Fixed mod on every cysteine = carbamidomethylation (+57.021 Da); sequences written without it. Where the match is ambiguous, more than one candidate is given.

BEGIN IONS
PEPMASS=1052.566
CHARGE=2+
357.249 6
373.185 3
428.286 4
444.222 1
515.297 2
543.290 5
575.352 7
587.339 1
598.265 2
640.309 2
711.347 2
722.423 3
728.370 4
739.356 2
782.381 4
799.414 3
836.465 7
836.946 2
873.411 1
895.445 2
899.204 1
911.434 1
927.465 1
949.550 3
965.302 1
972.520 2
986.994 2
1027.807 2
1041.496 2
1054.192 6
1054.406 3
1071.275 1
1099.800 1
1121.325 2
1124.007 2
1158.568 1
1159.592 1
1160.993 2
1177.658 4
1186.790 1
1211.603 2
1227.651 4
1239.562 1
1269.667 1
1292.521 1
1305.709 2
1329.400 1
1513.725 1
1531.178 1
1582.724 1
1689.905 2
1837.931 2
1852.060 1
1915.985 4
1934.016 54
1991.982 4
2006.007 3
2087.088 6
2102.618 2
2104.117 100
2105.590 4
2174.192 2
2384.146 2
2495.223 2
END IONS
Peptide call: GLPFQANAQDIINFFAPLK
Conf.: almost certain
Modified residues: none | Chemical formula: C100H150N24O26 | Calculated mass: 2103.1153 Da | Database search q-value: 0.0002 | Neutral mass: 2103.117 Da
Peaks accounted for:
357.249: y3+
373.185: int. PFQ
428.286: y4+
444.222: int. PFQA
515.297: a5+
543.290: b5+
575.352: y5+
711.347: b7-NH3+
722.423: y6+
728.370: b7+
782.381: b8-NH3+
799.414: b8+
836.465: y7+
927.465: b9+
949.550: y8+
1177.658: y10+
1305.709: y11+
1689.905: y15+
1915.985: y17-H2O+
1934.016: y17+
2104.117: parent+

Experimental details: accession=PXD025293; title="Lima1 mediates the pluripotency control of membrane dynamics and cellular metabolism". The sample comes from Mus musculus. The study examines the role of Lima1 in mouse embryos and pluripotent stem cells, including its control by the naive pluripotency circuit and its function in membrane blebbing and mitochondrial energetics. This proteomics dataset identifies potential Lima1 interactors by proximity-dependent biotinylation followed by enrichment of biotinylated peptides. Sample details: treatment: proximity-dependent biotinylation of Lima1 interactors; extract: anti-biotin antibody enrichment of biotinylated peptides. Protein cleavage by trypsin. Spectra from timsTOF Pro. Fragment peaks have been charge-reduced to 1+ wherever their charge could be determined.